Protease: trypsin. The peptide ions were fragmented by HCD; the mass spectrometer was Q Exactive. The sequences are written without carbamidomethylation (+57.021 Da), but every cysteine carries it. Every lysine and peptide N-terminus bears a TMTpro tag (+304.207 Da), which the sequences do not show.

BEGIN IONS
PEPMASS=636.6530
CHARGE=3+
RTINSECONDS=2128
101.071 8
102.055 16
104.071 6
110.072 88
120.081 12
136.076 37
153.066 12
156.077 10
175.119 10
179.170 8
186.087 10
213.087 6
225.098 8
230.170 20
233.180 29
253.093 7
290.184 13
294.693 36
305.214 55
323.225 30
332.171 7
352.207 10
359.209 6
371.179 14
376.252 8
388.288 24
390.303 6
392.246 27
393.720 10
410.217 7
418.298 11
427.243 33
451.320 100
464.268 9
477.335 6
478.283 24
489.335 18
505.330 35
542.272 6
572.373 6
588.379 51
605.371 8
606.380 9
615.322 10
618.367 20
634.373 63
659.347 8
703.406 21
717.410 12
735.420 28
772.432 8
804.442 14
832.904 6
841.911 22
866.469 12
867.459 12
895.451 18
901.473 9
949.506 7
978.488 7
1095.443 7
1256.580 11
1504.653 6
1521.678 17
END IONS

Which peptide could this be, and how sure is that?
SLETCM[Oxidation]YDHK
Estimated probability: 99%

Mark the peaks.
102.055 is imm E; 110.072 is imm H; 136.076 is imm Y; 225.098 is DH-CO internal; 253.093 is DH internal; 294.693 is y2++; 305.214 is intact tag; 352.207 is y3++; 392.246 is b1; 451.320 is y1; 477.335 is a2; 505.330 is b2; 588.379 is y2; 606.380 is a3; 615.322 is precursor-CH4SO+++; 634.373 is b3; 703.406 is y3; 717.410 is b4-H2O; 735.420 is b4; 866.469 is y4; 867.459 is a5; 895.451 is b5; 949.506 is y5-CH4SO; 978.488 is b6-CH4SO; 1256.580 is y7-H2O

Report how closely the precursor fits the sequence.
Calculated m/z 636.6544 implies an error of -2.2 ppm.

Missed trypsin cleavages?
No, none.

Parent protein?
Cytoplasmic dynein 1 heavy chain 1 (DYNC1H1, Q14204), residues 863 to 872.